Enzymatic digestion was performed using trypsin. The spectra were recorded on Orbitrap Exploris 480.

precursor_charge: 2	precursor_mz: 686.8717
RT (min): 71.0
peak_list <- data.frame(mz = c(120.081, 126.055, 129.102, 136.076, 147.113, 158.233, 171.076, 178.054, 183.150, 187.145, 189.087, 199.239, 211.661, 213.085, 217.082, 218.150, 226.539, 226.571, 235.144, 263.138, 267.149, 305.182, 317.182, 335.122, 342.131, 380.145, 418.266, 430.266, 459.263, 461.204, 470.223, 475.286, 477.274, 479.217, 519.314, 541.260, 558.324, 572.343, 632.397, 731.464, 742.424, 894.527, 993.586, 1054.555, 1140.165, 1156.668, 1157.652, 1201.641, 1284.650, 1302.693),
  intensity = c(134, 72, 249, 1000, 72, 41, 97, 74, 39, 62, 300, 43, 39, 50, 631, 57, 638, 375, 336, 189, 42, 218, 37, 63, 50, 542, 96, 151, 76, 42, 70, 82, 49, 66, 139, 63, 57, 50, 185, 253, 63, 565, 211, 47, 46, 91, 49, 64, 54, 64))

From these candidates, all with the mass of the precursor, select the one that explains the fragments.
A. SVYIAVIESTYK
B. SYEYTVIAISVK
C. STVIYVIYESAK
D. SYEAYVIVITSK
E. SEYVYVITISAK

The answer is SEYVYVITISAK, option E. Count the b and y ions that match: 1 for A, 3 for B, 4 for C, 3 for D and 13 for E.

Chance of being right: 99%
Identified fragments:
129.102  y(1)-H2O
136.076  imm(Y)
147.113  y(1)
189.087  a(2)
217.082  b(2)
218.150  y(2)
235.144  internal YV-CO
263.138  internal YV
305.182  y(3)
380.145  b(3)
418.266  y(4)
461.204  b(4)-H2O
479.217  b(4)
519.314  y(5)
632.397  y(6)
731.464  y(7)
894.527  y(8)
993.586  y(9)
1156.668  y(10)